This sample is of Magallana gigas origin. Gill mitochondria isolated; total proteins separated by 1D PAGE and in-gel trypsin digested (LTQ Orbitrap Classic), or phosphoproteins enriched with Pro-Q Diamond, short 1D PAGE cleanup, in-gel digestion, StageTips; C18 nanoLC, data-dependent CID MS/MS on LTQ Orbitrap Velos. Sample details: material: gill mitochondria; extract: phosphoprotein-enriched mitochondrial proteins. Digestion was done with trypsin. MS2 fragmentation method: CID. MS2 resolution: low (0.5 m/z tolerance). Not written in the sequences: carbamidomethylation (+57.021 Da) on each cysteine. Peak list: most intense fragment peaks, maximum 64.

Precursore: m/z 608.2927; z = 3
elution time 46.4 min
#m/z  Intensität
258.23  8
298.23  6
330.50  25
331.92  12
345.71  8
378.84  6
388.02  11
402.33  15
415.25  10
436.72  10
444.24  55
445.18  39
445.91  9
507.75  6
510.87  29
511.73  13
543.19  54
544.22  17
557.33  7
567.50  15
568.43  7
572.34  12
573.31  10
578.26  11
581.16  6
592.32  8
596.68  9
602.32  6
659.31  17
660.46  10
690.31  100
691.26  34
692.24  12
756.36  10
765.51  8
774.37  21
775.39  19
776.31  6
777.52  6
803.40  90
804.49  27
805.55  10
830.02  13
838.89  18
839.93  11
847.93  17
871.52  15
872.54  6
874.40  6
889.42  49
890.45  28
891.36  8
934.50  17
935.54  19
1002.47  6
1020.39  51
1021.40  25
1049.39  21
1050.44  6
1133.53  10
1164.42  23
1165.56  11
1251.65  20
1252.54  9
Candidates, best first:
#1 REEQFLMDDSKPAEK: very strong
Monoisotopic mass: 1821.8567 Da; Error: -0.2 ppm; Explained intensity: 69%; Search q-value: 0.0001; Observed mass: 1821.856 Da; Stretches of unproven order: R1-E3, P12-E14
Assignments: 690.31 -> b5 or b11++, 803.40 -> b6, 444.24 -> y4, 543.19 -> b4, 1020.39 -> y9, 889.42 -> y8, 510.87 -> y9++, 890.45 -> y8 iso1, 804.49 -> b6 iso1, 1021.40 -> y9 iso1, 1164.42 -> b9, 1049.39 -> b8, 774.37 -> y7 or b13++, 1251.65 -> b10, 838.89 -> b14++, 659.31 -> y6, 544.22 -> b4 iso1, 934.50 -> b7, 567.50 -> y10++, 402.33 -> b6++, 830.02 -> b14-H2O++, 572.34 -> y5, 1165.56 -> b9 iso1, 388.02 -> y7++, 756.36 -> y7-H2O, 415.25 -> b3, 1133.53 -> y10, 660.46 -> y6 iso1, 1252.54 -> b10 iso1, 345.71 -> b5++, 765.51 -> b13-H2O++, 1002.47 -> y9-H2O, 602.32 -> prec-H2O+++, 1050.44 -> b8 iso1